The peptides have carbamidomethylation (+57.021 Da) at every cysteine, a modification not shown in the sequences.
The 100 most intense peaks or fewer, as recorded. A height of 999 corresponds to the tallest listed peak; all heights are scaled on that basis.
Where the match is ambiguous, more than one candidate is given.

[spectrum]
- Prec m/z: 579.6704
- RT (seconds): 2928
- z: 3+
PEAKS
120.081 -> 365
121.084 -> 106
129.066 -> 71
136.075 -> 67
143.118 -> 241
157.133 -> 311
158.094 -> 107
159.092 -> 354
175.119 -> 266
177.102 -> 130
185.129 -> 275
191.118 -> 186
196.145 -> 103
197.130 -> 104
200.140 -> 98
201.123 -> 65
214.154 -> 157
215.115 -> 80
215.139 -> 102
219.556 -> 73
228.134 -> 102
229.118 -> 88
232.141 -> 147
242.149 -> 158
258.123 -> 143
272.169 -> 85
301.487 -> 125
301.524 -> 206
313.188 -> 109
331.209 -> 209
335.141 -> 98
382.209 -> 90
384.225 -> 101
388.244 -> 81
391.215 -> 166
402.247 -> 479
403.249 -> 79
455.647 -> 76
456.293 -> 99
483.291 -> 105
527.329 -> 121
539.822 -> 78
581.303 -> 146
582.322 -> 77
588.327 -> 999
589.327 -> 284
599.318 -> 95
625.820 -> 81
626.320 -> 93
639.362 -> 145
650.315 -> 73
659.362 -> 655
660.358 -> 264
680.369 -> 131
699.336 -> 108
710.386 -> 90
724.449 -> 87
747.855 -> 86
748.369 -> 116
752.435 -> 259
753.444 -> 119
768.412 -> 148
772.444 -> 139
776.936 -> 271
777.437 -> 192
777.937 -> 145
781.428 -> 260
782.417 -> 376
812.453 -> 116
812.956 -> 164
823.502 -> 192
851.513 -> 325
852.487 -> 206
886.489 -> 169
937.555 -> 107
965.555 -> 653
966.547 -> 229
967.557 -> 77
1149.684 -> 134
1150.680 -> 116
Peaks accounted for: none
Peptide call: none found

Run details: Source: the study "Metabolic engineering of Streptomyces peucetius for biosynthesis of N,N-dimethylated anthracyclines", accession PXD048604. Sampled organism(s): Streptomyces peucetius subsp. caesius. Protease: trypsin. Precursors were fragmented using HCD; instrument: Q Exactive HF.